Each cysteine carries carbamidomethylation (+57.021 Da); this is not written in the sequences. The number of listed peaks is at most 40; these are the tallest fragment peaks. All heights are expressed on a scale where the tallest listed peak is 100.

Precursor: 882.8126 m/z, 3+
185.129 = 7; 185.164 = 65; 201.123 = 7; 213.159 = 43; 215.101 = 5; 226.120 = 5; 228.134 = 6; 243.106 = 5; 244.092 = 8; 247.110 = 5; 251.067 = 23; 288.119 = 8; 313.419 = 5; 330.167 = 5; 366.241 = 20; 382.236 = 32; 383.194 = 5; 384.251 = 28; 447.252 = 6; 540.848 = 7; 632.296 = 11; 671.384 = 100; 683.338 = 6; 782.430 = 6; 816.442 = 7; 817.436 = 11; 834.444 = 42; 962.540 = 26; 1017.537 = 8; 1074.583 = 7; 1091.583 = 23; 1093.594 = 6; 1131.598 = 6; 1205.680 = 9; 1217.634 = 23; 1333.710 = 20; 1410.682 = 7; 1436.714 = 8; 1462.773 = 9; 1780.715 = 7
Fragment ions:
y6 671.384
a2 185.164
b2 213.159
y7 834.444
y8 962.540
y9 1091.583
y21(2+) 1217.634
y11 1333.710
y12 1462.773
ATD internal 288.119
NE internal 244.092
y17(2+) 1017.537
y7-H2O 816.442
IA internal 185.129
y19(2+) 1131.598
IN internal 228.134
TDI internal 330.167
Possible identities:
1. VIATDINESKLQ[Deamidated]ELEKYPGIQTR (about even, 40%)
2. VIATDINESKLQELEKYPGIQTR as its M+1 isotope (less likely, 30%)
3. VIATDIN[Deamidated]ESKLQELEKYPGIQTR (less likely, 15%)
Protein match: Dehydrogenase/reductase SDR family member 6 (BDH2, Q9BUT1)
Observed mass: 2645.416 Da

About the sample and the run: The sample was obtained from Homo sapiens. Sample details: material: colon mucosa biopsy; clinical group: rheumatoid arthritis, gastrointestinal healthy; method: label-free LC-MS/MS, Q Exactive Plus, positive DDA. Digestion of the proteins employed trypsin. Note that fragmentation was by HCD.